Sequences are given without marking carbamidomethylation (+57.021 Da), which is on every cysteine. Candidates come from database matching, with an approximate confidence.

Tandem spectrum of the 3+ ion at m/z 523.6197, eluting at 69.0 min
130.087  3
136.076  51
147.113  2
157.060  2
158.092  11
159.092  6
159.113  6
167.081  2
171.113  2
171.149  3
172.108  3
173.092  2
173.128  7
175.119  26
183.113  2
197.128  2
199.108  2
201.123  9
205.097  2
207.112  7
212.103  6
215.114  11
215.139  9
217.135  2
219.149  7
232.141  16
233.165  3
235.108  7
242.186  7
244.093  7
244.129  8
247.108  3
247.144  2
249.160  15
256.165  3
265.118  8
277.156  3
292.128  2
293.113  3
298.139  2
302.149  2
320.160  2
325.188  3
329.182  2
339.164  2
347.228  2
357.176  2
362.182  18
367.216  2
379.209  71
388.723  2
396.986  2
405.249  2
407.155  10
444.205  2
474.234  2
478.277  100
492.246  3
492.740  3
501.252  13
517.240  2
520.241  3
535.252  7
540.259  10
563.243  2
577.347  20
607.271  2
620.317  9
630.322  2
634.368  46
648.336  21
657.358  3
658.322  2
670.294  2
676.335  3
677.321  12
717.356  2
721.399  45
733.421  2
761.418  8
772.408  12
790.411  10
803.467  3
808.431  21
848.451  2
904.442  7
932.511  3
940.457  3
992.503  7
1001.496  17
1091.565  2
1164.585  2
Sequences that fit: {"LKYAGDLSSGVVFGR": "99%"}
Molecular formula: C71H113N19O21; Monoisotopic mass: 1567.8358 Da; Error: +0.9 ppm; Intensity explained: 70%; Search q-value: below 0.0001; Protein: Leucine aminopeptidase 1 (KK1_031097, A0A151RXM3); Species: Cajanus cajan; Measured neutral mass: 1567.837 Da; Residues the ladder does not order: L1-K2, A4-D6
Peak assignments: imm Y = 136.08; y1-17 = 158.09; int(LS-28) = 173.13; y1 = 175.12; int(LS-18) = 183.11; int(LS) = 201.12; int(FG) = 205.10; int(YA-28) = 207.11; y2-17 = 215.11; int(VF-28) = 219.15; y2 = 232.14; int(YA) = 235.11; b2 = 242.19; int(AGD) = 244.09; int(SGV) = 244.13; int(VF) = 247.14; int(GVV) = 256.17; int(YAG) = 292.13; int(AGDL) = 357.18; y3-17 = 362.18; y3 = 379.21; b3 = 405.25; int(YAGD) = 407.16; y4 = 478.28; y5 = 577.35; b6-18 = 630.32; y6 = 634.37; b6 = 648.34; y7 = 721.40; a7 = 733.42; b7 = 761.42; y8 = 808.43; b8 = 848.45; b10 = 992.50; b11 = 1091.57

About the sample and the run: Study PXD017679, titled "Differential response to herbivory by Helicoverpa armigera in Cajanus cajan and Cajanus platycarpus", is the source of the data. The specimen is from Cajanus cajan. Leaf proteomes of pod borer susceptible Cajanus cajan and resistant wild relative Cajanus platycarpus are compared after Helicoverpa armigera herbivory. The design likely includes control and herbivore-fed leaves at time points such as 96 h. For digestion, trypsin was used. Source instrument: Q Exactive HF.